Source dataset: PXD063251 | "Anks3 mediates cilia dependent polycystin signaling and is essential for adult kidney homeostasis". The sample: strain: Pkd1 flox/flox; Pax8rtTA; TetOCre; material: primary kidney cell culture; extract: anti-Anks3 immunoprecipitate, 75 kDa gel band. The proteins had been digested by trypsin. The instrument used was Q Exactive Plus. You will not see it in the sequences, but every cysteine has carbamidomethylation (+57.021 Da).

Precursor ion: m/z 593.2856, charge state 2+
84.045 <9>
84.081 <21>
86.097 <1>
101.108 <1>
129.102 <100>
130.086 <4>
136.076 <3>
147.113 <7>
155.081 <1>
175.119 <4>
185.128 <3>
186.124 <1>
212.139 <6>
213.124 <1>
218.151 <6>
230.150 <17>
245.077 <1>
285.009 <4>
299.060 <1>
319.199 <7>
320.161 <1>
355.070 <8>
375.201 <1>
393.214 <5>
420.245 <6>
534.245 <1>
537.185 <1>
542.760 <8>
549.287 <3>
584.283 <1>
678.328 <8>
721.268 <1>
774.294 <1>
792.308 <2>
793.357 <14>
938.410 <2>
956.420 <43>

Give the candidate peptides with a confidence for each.
TKYDEETTAK
Probability correct: 0.99

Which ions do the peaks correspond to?
147.11 = y1 | 218.15 = y2 | 319.20 = y3 | 420.25 = y4 | 549.29 = y5 | 678.33 = y6 | 793.36 = y7 | 956.42 = y8 | 542.76 = y9++ | 230.15 = b2 | 393.21 = b3 | 129.10 = y1-H2O | 130.09 = y1-NH3 | 938.41 = y8-H2O | 534.25 = y9-NH3++ | 212.14 = b2-H2O | 213.12 = b2-NH3 | 375.20 = b3-H2O | 584.28 = precursor-H2O++ | 245.08 = int DE | 537.19 = int YDEE | 84.05 = imm E-H2O | 84.08 = imm K-NH3 | 101.11 = imm K | 136.08 = imm Y